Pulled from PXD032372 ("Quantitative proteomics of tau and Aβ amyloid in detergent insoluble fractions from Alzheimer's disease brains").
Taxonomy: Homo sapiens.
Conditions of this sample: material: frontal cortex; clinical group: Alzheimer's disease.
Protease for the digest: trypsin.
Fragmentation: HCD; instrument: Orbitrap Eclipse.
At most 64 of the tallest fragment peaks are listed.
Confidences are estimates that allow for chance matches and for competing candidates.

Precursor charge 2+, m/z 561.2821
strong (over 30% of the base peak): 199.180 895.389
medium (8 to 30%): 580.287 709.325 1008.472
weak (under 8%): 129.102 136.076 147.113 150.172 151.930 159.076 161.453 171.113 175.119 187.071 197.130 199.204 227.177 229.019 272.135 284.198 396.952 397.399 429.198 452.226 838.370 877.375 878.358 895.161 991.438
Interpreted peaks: 175.119 -> y1 +R; 452.226 -> y3 +YN; 580.287 -> y4 +Q; 709.325 -> y5 +E; 838.370 -> y6 +E; 895.389 -> y7 +G; 1008.472 -> y8 +L; 227.177 -> b2 +IL; 284.198 -> b3 +G; 272.135 -> y2-NH3; 877.375 -> y7-H2O; 878.358 -> y7-NH3; 991.438 -> y8-NH3; 199.180 -> a2; 159.076 -> GE-CO internal; 171.113 -> LG internal; 187.071 -> GE internal; 429.198 -> LGEE internal; 136.076 -> Imm-Y
Interpretation: ILGEEQYNR (prob. 0.99)
Precursor mass error: -1.5 ppm | Explained intensity: 90% | Cleavages seen: 7 of 8 | From protein: E3 ubiquitin-protein ligase parkin (PRKN, O60260) | Location: 306-314 | Species: Homo sapiens | Order not fixed by the main ion series: Y7-N8